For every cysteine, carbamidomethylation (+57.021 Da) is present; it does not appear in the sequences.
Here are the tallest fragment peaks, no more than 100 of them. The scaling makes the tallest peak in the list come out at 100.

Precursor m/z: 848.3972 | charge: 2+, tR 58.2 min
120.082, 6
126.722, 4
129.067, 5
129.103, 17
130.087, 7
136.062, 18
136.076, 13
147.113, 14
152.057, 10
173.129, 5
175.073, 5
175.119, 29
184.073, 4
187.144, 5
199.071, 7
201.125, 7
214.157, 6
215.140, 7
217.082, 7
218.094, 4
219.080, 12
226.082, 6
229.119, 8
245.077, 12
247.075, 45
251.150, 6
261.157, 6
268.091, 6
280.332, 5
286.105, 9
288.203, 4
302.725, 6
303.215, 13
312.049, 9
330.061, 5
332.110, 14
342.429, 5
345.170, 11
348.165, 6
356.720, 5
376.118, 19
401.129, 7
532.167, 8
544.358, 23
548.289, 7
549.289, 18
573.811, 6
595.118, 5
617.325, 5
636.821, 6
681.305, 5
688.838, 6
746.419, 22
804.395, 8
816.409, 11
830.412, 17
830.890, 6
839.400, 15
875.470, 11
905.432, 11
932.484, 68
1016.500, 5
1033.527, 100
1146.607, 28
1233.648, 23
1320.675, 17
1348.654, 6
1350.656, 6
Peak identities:
* 129.103 = y1-18
* 130.087 = y1-17
* 147.113 = y1
* 173.129 = internal SL-28
* 175.073 = internal SS
* 187.144 = internal LT-28
* 199.071 = internal ES-18
* 201.125 = internal SL
* 215.140 = internal LT
* 217.082 = internal ES
* 219.080 = a2
* 245.077 = internal DE
* 247.075 = b2
* 303.215 = y2
* 332.110 = internal DES
* 376.118 = b3
* 532.167 = b5-18
* 544.358 = y4
* 573.811 = y10^2
* 617.325 = y11^2
* 746.419 = y6
* 839.400 = p-18^2
* 875.470 = y7
* 932.484 = y8
* 1016.500 = y9-17
* 1033.527 = y9
* 1146.607 = y10
* 1233.648 = y11
* 1320.675 = y12
Best hit: MDESSLTGESDQIRK (99%)
Molecular formula: C67H114N20O29S | Calculated mass: 1694.7781 Da | Error: +1.0 ppm | Cleavages seen: 11 of 14 | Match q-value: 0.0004 | Source protein: Calcium-transporting ATPase (mca-3, O76832) | Location: 208-222 | Taxon: Caenorhabditis elegans | Measured neutral mass: 1694.780 Da | Order not shown by the fragments: M1-D2, S10-D11, Q12-I13

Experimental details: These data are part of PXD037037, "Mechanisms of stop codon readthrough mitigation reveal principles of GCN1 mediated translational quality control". The study's record names Caenorhabditis elegans and Homo sapiens. Proteolysis: trypsin. Run on Q Exactive HF, fragmented with HCD.